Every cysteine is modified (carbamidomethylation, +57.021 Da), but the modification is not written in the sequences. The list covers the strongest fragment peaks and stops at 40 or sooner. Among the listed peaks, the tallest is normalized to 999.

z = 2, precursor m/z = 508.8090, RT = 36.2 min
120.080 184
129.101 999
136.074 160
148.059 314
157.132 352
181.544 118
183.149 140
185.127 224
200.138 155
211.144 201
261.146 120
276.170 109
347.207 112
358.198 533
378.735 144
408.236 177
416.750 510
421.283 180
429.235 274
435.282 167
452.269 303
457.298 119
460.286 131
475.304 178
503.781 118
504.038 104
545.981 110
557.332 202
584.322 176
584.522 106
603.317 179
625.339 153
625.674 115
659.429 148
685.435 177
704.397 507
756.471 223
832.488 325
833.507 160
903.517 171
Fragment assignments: 358.198 [y(3)], 416.750 [y(7)++], 704.397 [y(6)], 157.132 [a(2)], 832.488 [y(7)], 148.059 [y(1)], 452.269 [y(8)++], 429.235 [y(4)], 185.127 [b(2)], 756.471 [b(7)], 557.332 [y(5)], 211.144 [internal-PL], 120.080 [immonium F], 475.304 [internal-AKFK], 408.236 [y(7)-NH3++], 903.517 [y(8)], 435.282 [b(8)++], 200.138 [internal-AK], 659.429 [b(6)], 378.735 [b(7)++], 183.149 [internal-PL-CO], 460.286 [b(4)], 261.146 [y(2)], 347.207 [internal-AKF], 276.170 [internal-KF]
Top candidate: LAKFKAPLE
P(correct): 99%
Theoretical neutral mass: 1015.6066 Da; Mass error: -3.1 ppm; Share of listed intensity explained: 66%; Bonds covered: 8 of 8; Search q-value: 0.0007; Organism: Homo sapiens

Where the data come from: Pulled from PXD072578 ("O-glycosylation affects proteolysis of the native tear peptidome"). Sample organism: Homo sapiens. Conditions of this sample: material: tear fluid; extract: endogenous peptides (10 kDa filtrate). Peptides analyzed as is, no protease digest. Acquisition details: instrument Orbitrap Eclipse, fragmentation HCD.